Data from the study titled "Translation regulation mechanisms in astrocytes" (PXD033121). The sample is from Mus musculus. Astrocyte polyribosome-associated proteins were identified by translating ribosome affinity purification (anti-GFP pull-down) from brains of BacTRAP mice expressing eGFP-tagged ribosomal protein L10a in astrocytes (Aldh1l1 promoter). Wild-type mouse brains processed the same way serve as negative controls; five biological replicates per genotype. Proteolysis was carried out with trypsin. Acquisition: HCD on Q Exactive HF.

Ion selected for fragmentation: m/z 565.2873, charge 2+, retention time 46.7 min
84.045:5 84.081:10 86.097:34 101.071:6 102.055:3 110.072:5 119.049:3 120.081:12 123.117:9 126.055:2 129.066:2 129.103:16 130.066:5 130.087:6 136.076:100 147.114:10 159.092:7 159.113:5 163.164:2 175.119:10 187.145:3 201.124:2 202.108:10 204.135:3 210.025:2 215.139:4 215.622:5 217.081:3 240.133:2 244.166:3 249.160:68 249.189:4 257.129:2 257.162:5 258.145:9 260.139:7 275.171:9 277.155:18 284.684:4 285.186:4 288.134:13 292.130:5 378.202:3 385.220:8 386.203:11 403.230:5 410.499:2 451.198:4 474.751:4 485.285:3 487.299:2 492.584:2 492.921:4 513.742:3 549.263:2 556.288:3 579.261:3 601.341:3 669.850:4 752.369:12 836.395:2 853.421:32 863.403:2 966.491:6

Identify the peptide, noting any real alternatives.
YLTWYQQK
How sure: very strong, 99%
Lower-ranked matches: none close

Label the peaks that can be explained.
136.076 immonium Y
249.160 a2
86.097 immonium L/I
853.421 y6
277.155 b2
129.103 y1-H2O
288.134 TW internal
752.369 y5
386.203 y3-NH3
147.114 y1
84.081 immonium K-NH3
275.171 y2
258.145 y2-NH3
385.220 y3-H2O
159.092 immonium W
260.139 TW-CO internal
101.071 immonium Q
130.087 y1-NH3
403.230 y3
257.162 y2-H2O
292.130 YQ internal
84.045 immonium Q-NH3
215.139 LT internal
451.198 TWY internal
474.751 y7-H2O^2
378.202 b3
556.288 prec-H2O^2
187.145 LT-CO internal
836.395 y6-NH3
549.263 y4-NH3